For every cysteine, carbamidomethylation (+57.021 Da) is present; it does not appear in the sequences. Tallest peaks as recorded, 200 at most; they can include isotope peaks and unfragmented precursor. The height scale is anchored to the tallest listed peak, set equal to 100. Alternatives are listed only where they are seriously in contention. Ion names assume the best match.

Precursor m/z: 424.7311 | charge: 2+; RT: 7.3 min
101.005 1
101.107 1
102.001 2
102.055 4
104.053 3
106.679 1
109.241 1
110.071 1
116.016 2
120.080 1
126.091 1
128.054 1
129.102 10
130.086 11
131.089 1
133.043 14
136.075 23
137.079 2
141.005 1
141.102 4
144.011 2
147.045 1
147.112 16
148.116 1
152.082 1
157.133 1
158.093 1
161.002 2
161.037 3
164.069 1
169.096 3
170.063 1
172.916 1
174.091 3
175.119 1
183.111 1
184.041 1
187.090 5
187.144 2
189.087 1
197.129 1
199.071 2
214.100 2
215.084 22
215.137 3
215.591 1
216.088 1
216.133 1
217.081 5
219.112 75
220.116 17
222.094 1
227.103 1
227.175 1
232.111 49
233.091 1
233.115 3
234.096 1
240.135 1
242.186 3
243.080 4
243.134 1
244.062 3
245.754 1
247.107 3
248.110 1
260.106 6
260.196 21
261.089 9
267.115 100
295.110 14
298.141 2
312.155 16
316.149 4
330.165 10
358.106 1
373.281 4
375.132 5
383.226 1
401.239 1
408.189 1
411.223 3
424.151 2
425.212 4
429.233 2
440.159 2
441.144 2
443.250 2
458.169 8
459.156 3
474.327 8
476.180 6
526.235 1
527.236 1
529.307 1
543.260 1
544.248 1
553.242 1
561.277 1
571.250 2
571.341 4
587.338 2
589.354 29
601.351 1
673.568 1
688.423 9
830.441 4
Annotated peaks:
* 101.107 = Imm-K
* 129.102 = y1-H2O
* 130.086 = y1-NH3
* 131.089 = y1-NH3 M+1
* 133.043 = a1
* 147.112 = y1
* 148.116 = y1 M+1
* 232.111 = a2
* 233.115 = a2 M+1
* 242.186 = y2-H2O
* 260.106 = b2
* 260.196 = y2
* 298.141 = internal-VDT-H2O
* 312.155 = internal-DTI-H2O
* 316.149 = internal-VDT
* 330.165 = internal-DTI
* 373.281 = y3
* 375.132 = b3
* 429.233 = internal-VDTI
* 443.250 = internal-DTIL
* 458.169 = b4-H2O
* 474.327 = y4
* 476.180 = b4
* 571.250 = b5-H2O
* 571.341 = y5-H2O
* 589.354 = y5
* 688.423 = y6
Plausible peptides:
- CVDTILK [50%]
- CVDTLLK [50%]

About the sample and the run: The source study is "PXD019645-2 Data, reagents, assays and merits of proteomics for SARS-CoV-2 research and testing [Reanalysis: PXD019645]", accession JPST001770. The proteins had been digested by trypsin. MS used: Orbitrap Fusion Lumos.